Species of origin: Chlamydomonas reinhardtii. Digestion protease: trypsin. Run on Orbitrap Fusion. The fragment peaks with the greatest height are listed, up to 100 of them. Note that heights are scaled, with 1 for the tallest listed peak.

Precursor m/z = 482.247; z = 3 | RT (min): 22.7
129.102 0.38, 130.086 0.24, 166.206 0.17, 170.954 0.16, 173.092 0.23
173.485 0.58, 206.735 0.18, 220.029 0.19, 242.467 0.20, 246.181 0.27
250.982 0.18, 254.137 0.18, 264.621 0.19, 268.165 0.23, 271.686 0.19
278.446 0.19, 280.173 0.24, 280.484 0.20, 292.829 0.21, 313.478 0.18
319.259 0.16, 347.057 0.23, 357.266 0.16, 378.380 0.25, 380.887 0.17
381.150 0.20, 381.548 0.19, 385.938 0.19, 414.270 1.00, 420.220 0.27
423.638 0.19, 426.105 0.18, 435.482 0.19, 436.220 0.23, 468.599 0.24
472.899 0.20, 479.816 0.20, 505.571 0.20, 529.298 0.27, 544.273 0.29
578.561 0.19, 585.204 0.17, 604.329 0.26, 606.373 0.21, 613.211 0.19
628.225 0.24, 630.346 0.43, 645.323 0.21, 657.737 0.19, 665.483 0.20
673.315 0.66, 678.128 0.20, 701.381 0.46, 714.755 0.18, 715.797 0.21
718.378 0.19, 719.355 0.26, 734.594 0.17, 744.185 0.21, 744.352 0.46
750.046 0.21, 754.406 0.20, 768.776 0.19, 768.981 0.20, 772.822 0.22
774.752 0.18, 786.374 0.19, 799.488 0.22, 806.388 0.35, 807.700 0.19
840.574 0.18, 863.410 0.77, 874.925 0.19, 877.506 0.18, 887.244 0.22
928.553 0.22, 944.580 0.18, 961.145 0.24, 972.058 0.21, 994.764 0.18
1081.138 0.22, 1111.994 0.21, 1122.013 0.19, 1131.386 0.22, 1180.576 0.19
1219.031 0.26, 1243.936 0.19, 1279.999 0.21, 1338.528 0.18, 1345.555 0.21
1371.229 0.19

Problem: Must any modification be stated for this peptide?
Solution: Nope.

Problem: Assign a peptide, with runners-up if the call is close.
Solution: KAAASDEAATDPAVK
Estimated confidence: 99%
Next best: none

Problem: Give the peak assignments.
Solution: y1-H2O 129.102, y1-NH3 130.086, y2 246.181, y4 414.270, y5 529.298, b6 544.273, y6 630.346, a7 645.323, b7 673.315, y7 701.381, b8 744.352, y8-H2O 754.406
Looks chimeric with: VGSDGSAELK (2+), giving y6 604.329, y7 719.355, y8 806.388, y9 863.410